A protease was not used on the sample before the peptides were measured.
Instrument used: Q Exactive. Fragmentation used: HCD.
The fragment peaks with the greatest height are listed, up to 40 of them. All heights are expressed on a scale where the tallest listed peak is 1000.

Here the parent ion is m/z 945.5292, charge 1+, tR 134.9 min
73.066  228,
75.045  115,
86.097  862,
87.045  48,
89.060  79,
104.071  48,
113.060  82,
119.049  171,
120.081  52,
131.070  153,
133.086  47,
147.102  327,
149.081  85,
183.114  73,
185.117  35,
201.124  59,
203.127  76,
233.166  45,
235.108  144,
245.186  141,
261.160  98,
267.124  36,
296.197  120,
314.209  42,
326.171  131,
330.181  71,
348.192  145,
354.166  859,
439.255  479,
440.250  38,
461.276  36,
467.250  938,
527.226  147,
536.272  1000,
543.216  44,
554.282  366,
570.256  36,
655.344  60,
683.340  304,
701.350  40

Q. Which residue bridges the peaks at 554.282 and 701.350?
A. The gap is 147.068, which matches phenylalanine (F), residue mass 147.068.

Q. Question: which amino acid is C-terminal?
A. Leucine or isoleucine, written L/I.

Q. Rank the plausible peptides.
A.
* [Gln->pyro-Glu]-QELLSFLL, 99%

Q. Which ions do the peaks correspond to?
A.
| m/z | ion |
|---|---|
| 536.27 | b5-H2O |
| 467.25 | b4 |
| 86.10 | Imm-L/I |
| 354.17 | b3 |
| 439.26 | a4 |
| 554.28 | b5 |
| 683.34 | b6-H2O |
| 348.19 | internal LSF |
| 235.11 | internal SF |
| 245.19 | y2 |
| 326.17 | a3 |
| 296.20 | internal LLS-H2O |
| 261.16 | internal FL |
| 183.11 | internal LS-H2O |
| 330.18 | internal LSF-H2O |
| 201.12 | internal LS |
| 120.08 | Imm-F |
| 233.17 | internal FL-CO |
| 314.21 | internal LLS |
| 701.35 | b6 |
| 461.28 | y4-H2O |

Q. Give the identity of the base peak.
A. Peak at m/z 536.272, assigned b5-H2O: the first 5 residues (QELLS), charge 1+ after loss of water.

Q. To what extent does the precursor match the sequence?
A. Expected m/z 945.5292; deviation 0.0 ppm.

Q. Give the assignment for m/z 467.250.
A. Peak at m/z 467.250, assigned b4: the first 4 residues (QELL), charge 1+.

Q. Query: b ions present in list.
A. b3, b4, b5 and b6.